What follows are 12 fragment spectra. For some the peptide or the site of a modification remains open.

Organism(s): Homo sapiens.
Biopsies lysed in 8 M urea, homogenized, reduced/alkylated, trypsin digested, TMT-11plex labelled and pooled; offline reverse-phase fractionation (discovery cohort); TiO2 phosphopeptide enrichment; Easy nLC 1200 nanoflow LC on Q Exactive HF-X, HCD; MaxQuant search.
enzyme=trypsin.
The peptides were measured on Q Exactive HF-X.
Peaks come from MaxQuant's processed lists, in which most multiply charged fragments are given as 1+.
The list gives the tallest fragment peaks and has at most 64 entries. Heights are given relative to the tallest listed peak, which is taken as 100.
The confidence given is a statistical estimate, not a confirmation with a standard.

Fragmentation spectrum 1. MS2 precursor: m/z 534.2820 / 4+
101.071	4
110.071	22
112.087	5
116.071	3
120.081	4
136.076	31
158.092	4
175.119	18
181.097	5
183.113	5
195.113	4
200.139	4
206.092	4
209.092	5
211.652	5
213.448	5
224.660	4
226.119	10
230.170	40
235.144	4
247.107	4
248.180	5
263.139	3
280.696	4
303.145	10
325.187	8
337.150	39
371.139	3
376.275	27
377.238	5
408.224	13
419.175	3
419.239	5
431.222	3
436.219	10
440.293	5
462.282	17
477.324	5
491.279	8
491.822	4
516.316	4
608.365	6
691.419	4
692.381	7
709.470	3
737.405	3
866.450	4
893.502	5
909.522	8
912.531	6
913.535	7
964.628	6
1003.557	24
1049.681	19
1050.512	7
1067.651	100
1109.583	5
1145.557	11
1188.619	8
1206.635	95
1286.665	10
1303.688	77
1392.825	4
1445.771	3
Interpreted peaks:
ion	m/z
imm Q	101.07
imm R-NH3	112.09
imm Y	136.08
internal PP	195.11
b2-H2O	209.09
internal PQ	226.12
intact tag	230.17
internal VY-CO	235.14
internal VY	263.14
internal PQV	325.19
b3-H2O	337.15
y1	376.28
b4-H2O	436.22
y2	477.32
y3	608.37
y4	737.41
y5	866.45
y7	1109.58
y8-H2O	1188.62
y8	1206.64
y9-NH3	1286.67
y9	1303.69
Putative peptide: EPQVYTLPPSREEMTK(+229.16)
Match probability: 99%
Not ruled out: nothing close
Mods: a TMT 6/10/11-plex tag on K16 | Matched intensity: 51% | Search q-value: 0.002

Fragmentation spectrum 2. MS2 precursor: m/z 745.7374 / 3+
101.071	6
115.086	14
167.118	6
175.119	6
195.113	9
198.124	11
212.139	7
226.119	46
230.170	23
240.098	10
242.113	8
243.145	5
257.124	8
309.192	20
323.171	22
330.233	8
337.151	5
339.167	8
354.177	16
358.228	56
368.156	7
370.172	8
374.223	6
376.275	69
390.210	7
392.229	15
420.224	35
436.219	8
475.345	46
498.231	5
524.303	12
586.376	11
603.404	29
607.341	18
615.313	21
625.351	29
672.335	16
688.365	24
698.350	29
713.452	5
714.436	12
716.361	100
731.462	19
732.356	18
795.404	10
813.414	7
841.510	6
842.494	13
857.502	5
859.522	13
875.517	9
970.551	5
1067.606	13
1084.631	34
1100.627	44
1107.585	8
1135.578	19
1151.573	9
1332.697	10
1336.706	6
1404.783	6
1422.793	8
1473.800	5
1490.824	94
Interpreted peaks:
ion	m/z
imm Q	101.07
internal PQ-CO	198.12
internal PQ	226.12
intact tag	230.17
internal QQ	257.12
internal PQP	323.17
a1	330.23
internal P(+15.99)PQ	339.17
internal QPQ	354.18
b1	358.23
y1	376.28
internal PP(+15.99)PQ	436.22
y2	475.35
y3-NH3	586.38
y3	603.40
b3	615.31
a4	688.37
b4-H2O	698.35
y4-H2O	713.45
y4-NH3	714.44
b4	716.36
y4	731.46
b5-H2O	795.40
b5	813.41
y5-NH3	842.49
y5	859.52
y6-NH3	970.55
y7-NH3	1067.61
y7	1084.63
b8	1151.57
y10	1422.79
Putative peptide: (+229.16)-QPC(+57.02)TPP(+15.99)PQPQQQQVK(+229.16)
Match probability: 25%
Not ruled out: (+229.16)-QPC(+57.02)TPPP(+15.99)QPQQQQVK(+229.16) [25%]; (+229.16)-QPC(+57.02)TPPPQP(+15.99)QQQQVK(+229.16) [20%]

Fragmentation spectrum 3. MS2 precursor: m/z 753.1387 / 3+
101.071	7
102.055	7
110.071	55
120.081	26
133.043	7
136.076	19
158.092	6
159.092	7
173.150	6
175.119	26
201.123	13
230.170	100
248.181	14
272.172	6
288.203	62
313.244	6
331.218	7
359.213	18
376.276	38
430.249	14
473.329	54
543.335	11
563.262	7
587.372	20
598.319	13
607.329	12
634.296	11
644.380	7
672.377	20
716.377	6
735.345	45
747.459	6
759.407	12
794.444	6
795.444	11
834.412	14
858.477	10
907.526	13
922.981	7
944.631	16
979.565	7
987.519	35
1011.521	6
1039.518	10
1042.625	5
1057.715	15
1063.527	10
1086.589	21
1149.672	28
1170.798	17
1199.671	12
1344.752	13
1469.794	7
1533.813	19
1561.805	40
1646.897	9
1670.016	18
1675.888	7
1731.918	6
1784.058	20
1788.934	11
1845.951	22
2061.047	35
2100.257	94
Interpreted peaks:
ion	m/z
imm E	102.06
intact tag	230.17
a1	331.22
b1	359.21
y1	376.28
b2	430.25
y2	473.33
b3	543.34
y3	587.37
a4	644.38
b4	672.38
b5	759.41
b6	858.48
y4	944.63
b7	987.52
y5	1057.72
b8	1086.59
y6	1170.80
b9	1199.67
b11	1670.02
b12	1784.06
Putative peptide: (+229.16)-EALESVEVLIK(+229.16)NPK(+229.16) via the M+1 peak
Match probability: 90%
Not ruled out: nothing close
Mods: a TMT 6/10/11-plex tag on the N-terminus, a TMT 6/10/11-plex tag on K11 and a TMT 6/10/11-plex tag on K14 | Matched intensity: 39% | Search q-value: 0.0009 | Protein: Cytoskeleton-associated protein 5 (CKAP5, Q14008) | Location: 298-311 | Organism: Homo sapiens

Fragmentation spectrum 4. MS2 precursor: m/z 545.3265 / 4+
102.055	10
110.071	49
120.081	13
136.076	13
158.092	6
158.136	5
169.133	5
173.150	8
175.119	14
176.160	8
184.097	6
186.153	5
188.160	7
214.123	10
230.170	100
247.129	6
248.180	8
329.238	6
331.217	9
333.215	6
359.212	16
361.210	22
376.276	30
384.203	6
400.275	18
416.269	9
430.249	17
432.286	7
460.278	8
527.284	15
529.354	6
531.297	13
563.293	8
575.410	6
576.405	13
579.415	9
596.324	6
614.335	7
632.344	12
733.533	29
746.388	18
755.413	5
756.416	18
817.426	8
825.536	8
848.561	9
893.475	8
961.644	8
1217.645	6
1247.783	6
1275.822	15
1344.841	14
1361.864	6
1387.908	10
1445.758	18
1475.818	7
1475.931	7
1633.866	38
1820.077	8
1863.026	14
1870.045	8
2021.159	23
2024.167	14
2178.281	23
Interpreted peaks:
ion	m/z
imm E	102.06
imm F	120.08
intact tag	230.17
a1	331.22
b1	359.21
y1	376.28
y3-NH3++	416.27
b2	430.25
b3	531.30
b4-H2O	614.34
b4	632.34
y2	733.53
b5	746.39
b6	817.43
y3	848.56
y4	961.64
b9	1217.65
y6-NH3	1247.78
y7-NH3	1344.84
y7	1361.86
b11	1445.76
y12	1820.08
precursor	2178.28
Putative peptide: (+229.16)-EATTNAPFRLN(+0.98)K(+229.16)K(+229.16)
Match probability: 99%
Not ruled out: nothing close
Mods: a TMT 6/10/11-plex tag on the N-terminus, deamidation on N11, a TMT 6/10/11-plex tag on K12 and a TMT 6/10/11-plex tag on K13 | Matched intensity: 46% | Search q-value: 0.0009 | Protein: Leukocyte elastase inhibitor (SERPINB1, P30740) | Location: 178-190 | Organism: Homo sapiens

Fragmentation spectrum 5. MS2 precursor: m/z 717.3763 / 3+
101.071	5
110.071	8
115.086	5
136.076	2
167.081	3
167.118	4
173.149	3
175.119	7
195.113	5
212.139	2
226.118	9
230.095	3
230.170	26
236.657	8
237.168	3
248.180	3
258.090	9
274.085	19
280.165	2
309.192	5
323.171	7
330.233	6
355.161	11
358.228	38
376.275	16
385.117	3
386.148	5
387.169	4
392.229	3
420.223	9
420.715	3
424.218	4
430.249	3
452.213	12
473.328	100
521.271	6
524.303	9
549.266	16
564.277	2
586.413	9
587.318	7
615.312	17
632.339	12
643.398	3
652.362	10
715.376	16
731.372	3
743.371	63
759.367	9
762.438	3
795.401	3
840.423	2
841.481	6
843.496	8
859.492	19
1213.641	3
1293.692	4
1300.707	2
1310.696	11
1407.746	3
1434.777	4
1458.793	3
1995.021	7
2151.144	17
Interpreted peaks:
ion	m/z
imm Q	101.07
internal PP-CO	167.12
internal PP	195.11
internal QP	226.12
internal PC(+57.02)-CO	230.10
intact tag	230.17
y2++	237.17
internal PC(+57.02)	258.09
internal P(+15.99)C(+57.02)	274.09
internal QPP	323.17
a1	330.23
internal PQE	355.16
b1	358.23
y1	376.28
internal PC(+57.02)Q	386.15
internal P(+15.99)C(+57.02)I	387.17
internal QPPP	420.22
y5++	430.25
internal PPQE	452.21
y2	473.33
internal PPPQE	549.27
y3	586.41
a3	587.32
b3	615.31
a4	715.38
b4	743.37
b5	840.42
y5	859.49
y8	1213.64
y9	1310.70
y10	1407.75
Putative peptide: (+229.16)-QPC(+57.02)QPPPQEP(+15.99)C(+57.02)IPK(+229.16)
Match probability: 75%
Not ruled out: nothing close

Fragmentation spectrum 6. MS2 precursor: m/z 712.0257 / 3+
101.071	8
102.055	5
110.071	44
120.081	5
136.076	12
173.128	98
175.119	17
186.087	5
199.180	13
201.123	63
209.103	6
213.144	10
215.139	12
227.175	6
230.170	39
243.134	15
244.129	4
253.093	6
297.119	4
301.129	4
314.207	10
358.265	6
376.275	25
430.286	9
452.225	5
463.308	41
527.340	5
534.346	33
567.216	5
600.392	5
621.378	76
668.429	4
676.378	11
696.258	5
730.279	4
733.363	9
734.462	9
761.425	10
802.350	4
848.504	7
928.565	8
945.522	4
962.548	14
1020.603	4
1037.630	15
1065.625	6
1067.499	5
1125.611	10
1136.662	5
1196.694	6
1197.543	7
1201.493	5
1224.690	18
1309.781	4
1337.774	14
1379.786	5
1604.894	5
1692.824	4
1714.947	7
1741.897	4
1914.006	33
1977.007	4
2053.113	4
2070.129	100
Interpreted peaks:
ion	m/z
imm Q	101.07
imm E	102.06
imm H	110.07
imm Y	136.08
a2	173.13
internal GQ	186.09
internal LL-CO	199.18
b2	201.12
internal LE-CO	215.14
internal LL	227.18
intact tag	230.17
internal LE	243.13
internal DH	253.09
internal HY	301.13
b3	314.21
y1-H2O	358.27
y1	376.28
y2	463.31
y3	534.35
y4	621.38
y5	734.46
y6	848.50
y7-NH3	945.52
y7	962.55
y8	1125.61
Putative peptide: SLLEGQEDHYNNLSASK(+229.16)
Match probability: 99%
Not ruled out: nothing close
Mods: a TMT 6/10/11-plex tag on K17 | Matched intensity: 59% | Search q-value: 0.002 | Protein: Keratin, type I cytoskeletal 19 (KRT19, P08727) | Location: 382-398 | Organism: Homo sapiens

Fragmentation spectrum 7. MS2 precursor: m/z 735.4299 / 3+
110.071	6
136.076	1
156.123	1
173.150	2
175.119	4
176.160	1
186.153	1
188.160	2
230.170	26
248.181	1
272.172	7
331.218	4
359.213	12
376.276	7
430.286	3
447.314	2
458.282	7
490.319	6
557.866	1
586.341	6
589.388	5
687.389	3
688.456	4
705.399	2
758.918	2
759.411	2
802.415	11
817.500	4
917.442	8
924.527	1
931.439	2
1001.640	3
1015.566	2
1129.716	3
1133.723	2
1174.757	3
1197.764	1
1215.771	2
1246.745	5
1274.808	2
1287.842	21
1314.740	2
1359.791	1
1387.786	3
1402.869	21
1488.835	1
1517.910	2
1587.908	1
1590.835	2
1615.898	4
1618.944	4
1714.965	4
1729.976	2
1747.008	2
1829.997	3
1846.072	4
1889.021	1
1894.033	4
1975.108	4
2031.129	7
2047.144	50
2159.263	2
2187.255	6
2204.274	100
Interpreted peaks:
ion	m/z
intact tag	230.17
a1	331.22
b1	359.21
y1	376.28
a2	430.29
b2	458.28
y2	490.32
b3	586.34
y3	589.39
b4	687.39
y4	688.46
b9++	758.92
b5	802.42
y5	817.50
b6	917.44
y6	1174.76
y7	1287.84
a8	1359.79
b8	1387.79
y8	1402.87
a10	1587.91
b10	1615.90
y10	1618.94
b11	1714.97
y11-NH3	1729.98
y11	1747.01
y12	1846.07
precursor	2204.27
Putative peptide: (+229.16)-EVQTN(+0.98)DLK(+229.16)EVVNK(+229.16)
Match probability: 99%
Not ruled out: nothing close
Mods: a TMT 6/10/11-plex tag on the N-terminus, deamidation on N5, a TMT 6/10/11-plex tag on K8 and a TMT 6/10/11-plex tag on K13 | Matched intensity: 66% | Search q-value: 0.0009 | Protein: Small ribosomal subunit protein eS1 (RPS3A, P61247) | Location: 175-187 | Organism: Homo sapiens

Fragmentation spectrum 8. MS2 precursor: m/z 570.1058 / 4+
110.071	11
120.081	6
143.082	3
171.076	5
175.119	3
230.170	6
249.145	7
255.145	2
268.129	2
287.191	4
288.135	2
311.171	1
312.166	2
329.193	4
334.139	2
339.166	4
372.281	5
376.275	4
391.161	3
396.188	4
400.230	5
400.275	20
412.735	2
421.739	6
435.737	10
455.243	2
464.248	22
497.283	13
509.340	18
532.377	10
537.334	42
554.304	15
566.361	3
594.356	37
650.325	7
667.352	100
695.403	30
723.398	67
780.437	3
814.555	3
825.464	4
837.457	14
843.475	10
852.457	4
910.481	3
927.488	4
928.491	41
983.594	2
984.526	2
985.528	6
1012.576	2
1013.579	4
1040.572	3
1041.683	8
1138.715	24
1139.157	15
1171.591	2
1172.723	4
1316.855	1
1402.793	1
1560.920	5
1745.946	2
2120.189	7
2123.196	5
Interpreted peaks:
ion	m/z
intact tag	230.17
b1	287.19
y1	376.28
b6	1316.86
b8	1560.92
Putative peptide: (+229.16)-GK(+229.16)SLK(+229.16)DEDVLQK(+229.16) via the M+1 peak
Match probability: 35%
Not ruled out: (+229.16)-RK(+229.16)PRLAASLQISPQPR via the M+1 peak [5%]

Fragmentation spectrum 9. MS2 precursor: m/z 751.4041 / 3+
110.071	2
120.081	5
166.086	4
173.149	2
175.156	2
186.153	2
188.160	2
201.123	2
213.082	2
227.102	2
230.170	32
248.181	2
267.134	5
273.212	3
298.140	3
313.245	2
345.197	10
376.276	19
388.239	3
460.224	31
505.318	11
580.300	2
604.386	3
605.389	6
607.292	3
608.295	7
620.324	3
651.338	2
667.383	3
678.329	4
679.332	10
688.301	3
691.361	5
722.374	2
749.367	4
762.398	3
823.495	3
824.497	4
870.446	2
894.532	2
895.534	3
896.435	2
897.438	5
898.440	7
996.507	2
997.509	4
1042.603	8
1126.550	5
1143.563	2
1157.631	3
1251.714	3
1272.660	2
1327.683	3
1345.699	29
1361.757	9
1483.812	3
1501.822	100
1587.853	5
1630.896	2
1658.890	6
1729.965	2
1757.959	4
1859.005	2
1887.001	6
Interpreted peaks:
ion	m/z
imm F	120.08
y1	166.09
intact tag	230.17
y2	267.13
b3	620.32
b4	691.36
b5	762.40
b9	1361.76
b11	1587.85
a12	1630.90
b12	1658.89
a13	1729.97
b13	1757.96
a14	1859.01
b14	1887.00
Putative peptide: (+229.16)-FENAAAGNK(+229.16)PEAVEVTF
Match probability: 95%
Not ruled out: nothing close
Mods: a TMT 6/10/11-plex tag on the N-terminus and a TMT 6/10/11-plex tag on K9 | Matched intensity: 21% | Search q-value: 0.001 | Protein: Actin-related protein 2/3 complex subunit 2 (ARPC2, O15144) | Location: 19-35 | Organism: Homo sapiens

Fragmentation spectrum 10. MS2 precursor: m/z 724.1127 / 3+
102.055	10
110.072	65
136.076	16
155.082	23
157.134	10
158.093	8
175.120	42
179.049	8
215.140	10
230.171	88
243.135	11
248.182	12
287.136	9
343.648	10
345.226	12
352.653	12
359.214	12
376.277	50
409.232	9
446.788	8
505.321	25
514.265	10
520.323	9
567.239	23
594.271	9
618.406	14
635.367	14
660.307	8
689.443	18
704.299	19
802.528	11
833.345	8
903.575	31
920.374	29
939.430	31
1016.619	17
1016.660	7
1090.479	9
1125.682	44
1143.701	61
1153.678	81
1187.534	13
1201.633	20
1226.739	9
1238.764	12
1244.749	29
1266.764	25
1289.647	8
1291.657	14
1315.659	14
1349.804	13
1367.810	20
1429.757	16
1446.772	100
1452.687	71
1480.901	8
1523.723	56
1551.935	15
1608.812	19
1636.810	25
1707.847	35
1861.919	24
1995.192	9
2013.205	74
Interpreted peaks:
ion	m/z
imm E	102.06
imm H	110.07
intact tag	230.17
y4++	345.23
y1	376.28
y2	505.32
y3	618.41
y4	689.44
y5	802.53
y6	903.58
b5	1016.62
y7	1016.66
a6	1125.68
b6	1153.68
a7	1238.76
b7	1266.76
b8-H2O	1349.80
b8	1367.81
b9	1480.90
b10	1551.94
Putative peptide: (+229.16)-ATEK(+229.16)QHITLALEK(+229.16) via the M+1 peak
Match probability: 99%
Not ruled out: nothing close
Mods: a TMT 6/10/11-plex tag on the N-terminus, a TMT 6/10/11-plex tag on K4 and a TMT 6/10/11-plex tag on K13 | Matched intensity: 37% | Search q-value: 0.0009 | Protein: MICOS complex subunit MIC60 (IMMT, Q16891) | Location: 424-436 | Organism: Homo sapiens

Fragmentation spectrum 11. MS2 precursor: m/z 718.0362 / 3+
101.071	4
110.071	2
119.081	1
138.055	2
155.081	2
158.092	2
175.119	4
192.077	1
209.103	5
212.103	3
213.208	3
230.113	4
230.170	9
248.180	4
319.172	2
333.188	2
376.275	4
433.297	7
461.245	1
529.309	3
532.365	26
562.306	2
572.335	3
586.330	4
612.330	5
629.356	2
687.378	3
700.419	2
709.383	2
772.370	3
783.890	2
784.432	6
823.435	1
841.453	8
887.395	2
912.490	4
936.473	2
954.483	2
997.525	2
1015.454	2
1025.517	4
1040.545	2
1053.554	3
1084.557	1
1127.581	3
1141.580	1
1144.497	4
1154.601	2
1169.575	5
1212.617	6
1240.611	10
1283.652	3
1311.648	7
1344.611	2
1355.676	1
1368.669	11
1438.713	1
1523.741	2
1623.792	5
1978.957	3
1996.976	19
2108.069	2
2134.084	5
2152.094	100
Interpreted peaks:
ion	m/z
y1-NH3	158.09
y1	175.12
intact tag	230.17
y3	319.17
y5	529.31
b3	572.34
y6	586.33
b4-NH3	612.33
b4	629.36
y7	687.38
b5-NH3	709.38
b15++	783.89
y8	784.43
y9-H2O	823.44
y9	841.45
y10	912.49
a8	997.53
b8	1025.52
y12	1040.55
y13	1127.58
a10	1141.58
b10	1169.58
a11	1212.62
b11	1240.61
a12	1283.65
b12	1311.65
b13	1368.67
y17	1523.74
b16	1623.79
precursor	2152.09
Putative peptide: (+229.16)-GERGPP(+15.99)GESGAAGPTGPIGSR
Match probability: 70%
Not ruled out: nothing close

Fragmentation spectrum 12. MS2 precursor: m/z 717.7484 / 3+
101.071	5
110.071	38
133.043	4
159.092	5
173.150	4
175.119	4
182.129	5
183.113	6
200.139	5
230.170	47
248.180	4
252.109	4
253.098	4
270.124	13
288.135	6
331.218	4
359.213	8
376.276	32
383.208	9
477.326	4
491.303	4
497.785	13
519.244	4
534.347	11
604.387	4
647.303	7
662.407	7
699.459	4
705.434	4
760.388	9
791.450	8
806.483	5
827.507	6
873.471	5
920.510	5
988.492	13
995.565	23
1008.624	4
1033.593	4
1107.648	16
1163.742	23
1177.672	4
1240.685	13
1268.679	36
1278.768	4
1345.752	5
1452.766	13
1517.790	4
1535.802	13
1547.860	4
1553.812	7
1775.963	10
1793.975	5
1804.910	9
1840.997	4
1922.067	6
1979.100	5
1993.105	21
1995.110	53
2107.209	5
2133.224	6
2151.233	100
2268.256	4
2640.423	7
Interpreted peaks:
ion	m/z
imm Q	101.07
imm C(cam)	133.04
intact tag	230.17
a1	331.22
b1	359.21
y1	376.28
y2	491.30
b2	519.24
y3	604.39
b3	647.30
y4	705.43
b4	760.39
y5	806.48
b5	873.47
b6	988.49
y6	1163.74
y7	1278.77
b7	1345.75
b9	1547.86
b11	1775.96
precursor	2151.23
Putative peptide: (+229.16)-EC(+57.02)QLIDK(+229.16)TTLDK(+229.16)
Match probability: 99%
Not ruled out: nothing close
Mods: a TMT 6/10/11-plex tag on the N-terminus, carbamidomethylation on C2, a TMT 6/10/11-plex tag on K7 and a TMT 6/10/11-plex tag on K12 | Matched intensity: 41% | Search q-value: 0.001 | Protein: Desmoplakin (DSP, P15924) | Location: 1982-1993 | Organism: Homo sapiens